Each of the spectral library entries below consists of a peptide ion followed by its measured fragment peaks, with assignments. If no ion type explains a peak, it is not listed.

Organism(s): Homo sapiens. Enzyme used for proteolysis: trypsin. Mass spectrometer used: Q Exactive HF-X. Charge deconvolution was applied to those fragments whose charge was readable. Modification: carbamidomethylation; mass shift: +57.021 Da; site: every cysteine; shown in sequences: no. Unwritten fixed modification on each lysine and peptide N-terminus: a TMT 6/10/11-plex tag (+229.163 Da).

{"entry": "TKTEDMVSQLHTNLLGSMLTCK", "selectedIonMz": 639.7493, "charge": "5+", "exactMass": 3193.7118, "peaks": [[101.0711,76,"Imm-Q"],[104.0530,301,"Imm-M"],[110.0715,543,"Imm-H"],[133.0433,74,"Imm-C(cam)"],[215.1396,65,"int. LT"],[216.0983,78,"int. SQ"],[230.1709,630,"intact tag"],[376.2766,766,"y1"],[536.3074,877,"y2"],[637.3557,674,"y3"],[732.4314,79,"y4-H2O"],[750.4411,82,"y4"],[793.4219,56,"y12-H2O^2"],[1033.5953,440,"b5"],[1164.6361,233,"b6"],[1263.7057,169,"b7"],[1332.7277,68,"b8-H2O"],[1350.7386,114,"b8"],[1450.7990,97,"a9"],[1460.7852,197,"b9-H2O"],[1478.7954,573,"b9"],[1591.8802,483,"b10"],[1700.9419,109,"a11"],[1728.9392,309,"b11"],[1801.9900,55,"a12"],[1811.9774,293,"b12-H2O"],[1829.9875,360,"b12"],[1916.0389,182,"a13"],[1926.0188,636,"b13-H2O"],[1944.0291,1000,"b13"],[2029.1194,345,"a14"],[2039.0991,153,"b14-H2O"],[2057.1147,778,"b14"],[2170.2002,173,"b15"],[2227.2202,137,"b16"],[2296.2422,400,"b17-H2O"],[2314.2524,60,"b17"]]}
Confidence in the match: 0.99

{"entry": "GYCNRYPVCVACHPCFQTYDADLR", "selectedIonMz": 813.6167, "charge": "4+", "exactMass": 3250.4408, "peaks": [[110.0714,534,"Imm-H"],[120.0809,40,"Imm-F"],[133.0431,115,"Imm-C(cam)"],[136.0759,68,"Imm-Y"],[158.0926,42,"y1-NH3"],[175.1192,205,"y1"],[230.0962,114,"int. PC-CO"],[230.1706,144,"intact tag"],[258.0911,195,"int. PC"],[271.1768,56,"y2-NH3"],[288.2035,1000,"y2"],[405.1596,41,"int. PCF"],[474.2678,87,"y4"],[752.3598,33,"y6"],[853.4064,69,"y7"],[880.4307,58,"b5"],[981.4654,36,"y8"],[1128.5334,68,"y9"],[1239.6161,69,"b8"],[1288.5629,45,"y10"],[1371.6522,28,"a9"],[1385.6200,101,"y11"],[1399.6449,140,"b9"],[1470.7206,66,"a10"],[1498.7162,112,"b10"],[1541.7563,36,"a11"],[1569.7531,196,"b11"],[1701.7881,203,"a12"],[1729.7830,213,"b12"],[1838.8477,117,"a13"],[1866.8427,102,"b13"],[2095.9312,60,"a15"],[2123.9265,28,"b15"]]}
Confidence in the match: 0.99

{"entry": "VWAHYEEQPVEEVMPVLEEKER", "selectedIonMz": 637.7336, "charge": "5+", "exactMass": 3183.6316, "peaks": [[101.0712,37,"Imm-Q"],[102.0552,93,"Imm-E"],[104.0530,85,"Imm-M"],[110.0715,109,"Imm-H"],[136.0761,100,"Imm-Y"],[169.1341,296,"int. PV-CO"],[175.1195,116,"y1"],[197.1290,121,"int. PV"],[201.1240,43,"int. VE-CO"],[229.1190,42,"int. VE"],[230.1710,114,"intact tag"],[231.0983,37,"int. EE-CO"],[241.0826,68,"int. EE-H2O"],[258.1093,25,"int. EQ"],[259.0934,156,"int. EE"],[293.1142,46,"int. YE"],[326.1721,63,"int. PVE"],[329.2396,44,"b1"],[340.1512,33,"int. VEE-H2O"],[358.1617,69,"int. VEE"],[422.1572,23,"int. YEE"],[455.2148,52,"int. PVEE"],[515.3195,44,"b2"],[586.3568,188,"b3"],[661.4212,50,"y3"],[695.4211,121,"a4"],[723.4162,436,"b4"],[790.4640,63,"y4"],[858.4839,43,"a5"],[886.4796,171,"b5"],[919.5079,48,"y5"],[987.5280,50,"a6"],[1015.5229,335,"b6"],[1032.5920,166,"y6"],[1116.5714,50,"a7"],[1126.5542,21,"b7-H2O"],[1131.6613,102,"y7"],[1144.5660,466,"b7"],[1211.6884,40,"y8-NH3"],[1228.7139,1000,"y8"],[1244.6301,94,"a8"],[1254.6069,93,"b8-H2O"],[1272.6251,811,"b8"],[1359.7545,261,"y9"],[1369.6779,61,"b9"],[1440.7523,23,"a10"],[1458.8226,69,"y10"],[1468.7452,46,"b10"],[1587.8680,57,"y11"],[1597.7892,48,"b11"],[1698.8990,38,"y12-H2O"],[1716.9095,138,"y12"],[1726.8329,30,"b12"]]}
Confidence in the match: 0.99

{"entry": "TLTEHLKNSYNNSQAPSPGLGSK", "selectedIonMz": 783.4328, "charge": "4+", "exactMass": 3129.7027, "peaks": [[110.0715,333,"Imm-H"],[155.0818,172,"int. PG"],[157.0976,79,"int. PS-CO"],[185.0926,78,"int. PS"],[230.1709,570,"intact tag"],[268.1663,63,"int. PGL"],[331.2189,74,"b1"],[376.2766,261,"y1"],[444.3028,61,"b2"],[463.3083,148,"y2"],[520.3306,605,"y3"],[633.4147,141,"y4"],[674.3939,155,"b4"],[690.4367,265,"y5"],[769.4783,61,"y6-H2O"],[787.4897,1000,"y6"],[811.4542,229,"b5"],[874.5222,334,"y7"],[924.5354,59,"b6"],[971.5783,296,"y8"],[1281.7970,131,"b7"],[1395.8384,204,"b8"],[1617.9399,104,"a10"],[1645.9388,84,"b10"],[1759.9789,290,"b11"],[1856.9973,105,"b12-NH3"],[1874.0212,151,"b12"],[1875.0240,236,"b12+i"],[1933.0597,142,"a13"],[1944.0422,374,"b13-NH3"],[1961.0575,426,"b13"],[2061.1150,92,"a14"],[2072.1001,128,"b14-NH3"],[2089.1140,386,"b14"]]}
Confidence in the match: 0.99

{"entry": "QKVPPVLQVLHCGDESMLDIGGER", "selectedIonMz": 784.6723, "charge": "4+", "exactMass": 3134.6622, "peaks": [[101.0711,161,"Imm-Q"],[102.0551,68,"Imm-E"],[110.0715,730,"Imm-H"],[175.1194,253,"y1"],[230.1709,1000,"intact tag"],[242.1506,67,"int. LQ"],[251.1511,66,"int. LH"],[294.1829,69,"int. VPP"],[298.0973,67,"int. HC"],[418.2054,92,"y4"],[531.2900,483,"y5"],[535.3255,70,"int. PPVLQ"],[646.3173,78,"y6"],[715.4886,380,"b2"],[759.4008,67,"y7"],[786.5623,391,"a3"],[814.5576,814,"b3"],[911.6104,180,"b4"],[977.4736,88,"y9"],[1079.7369,151,"a6"],[1106.5183,112,"y10"],[1107.7322,778,"b6"],[1220.8173,606,"b7"],[1278.5654,189,"y12"],[1320.8806,149,"a8"],[1348.8759,998,"b8"],[1438.5953,210,"y13"],[1447.9447,317,"b9"],[1575.6559,102,"y14"],[2030.1680,72,"b14"]]}
Confidence in the match: 0.99

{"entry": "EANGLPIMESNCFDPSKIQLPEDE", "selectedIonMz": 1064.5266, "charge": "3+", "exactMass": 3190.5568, "peaks": [[102.0552,54,"Imm-E"],[104.0531,54,"Imm-M"],[120.0812,96,"Imm-F"],[133.0434,59,"Imm-C(cam)"],[148.0609,77,"y1"],[183.1499,164,"int. LP-CO"],[199.1084,426,"int. PE-CO"],[211.1449,161,"int. LP"],[227.1035,596,"int. PE"],[230.1711,840,"intact tag"],[242.1509,53,"int. IQ"],[245.0777,68,"y2-H2O"],[261.0914,71,"int. ME"],[263.0883,110,"y2"],[331.2190,60,"a1"],[342.1308,338,"int. PED"],[342.1858,43,"int. PIM"],[359.2141,140,"b1"],[374.1205,50,"y3-H2O"],[392.1315,49,"y3"],[423.1346,50,"int. CFD"],[430.2516,94,"b2"],[471.1742,83,"y4-H2O"],[471.2285,72,"int. PIME"],[489.1845,835,"y4"],[542.3519,163,"int. PSK"],[544.2952,136,"b3"],[573.3206,47,"a4"],[601.3166,537,"b4"],[602.2694,101,"y5"],[655.4354,129,"int. PSKI"],[686.4061,412,"a5"],[714.4012,1000,"b5"],[783.4958,335,"int. PSKIQ"],[811.4535,167,"b6"],[924.5389,299,"b7"],[1055.5808,84,"b8"],[1184.6226,69,"b9"],[1384.7548,50,"y10"],[1807.8235,74,"b14"],[2321.1750,48,"a17"],[2349.1699,80,"b17"],[2462.2644,42,"b18"],[2590.3137,72,"b19"]]}
Confidence in the match: 0.99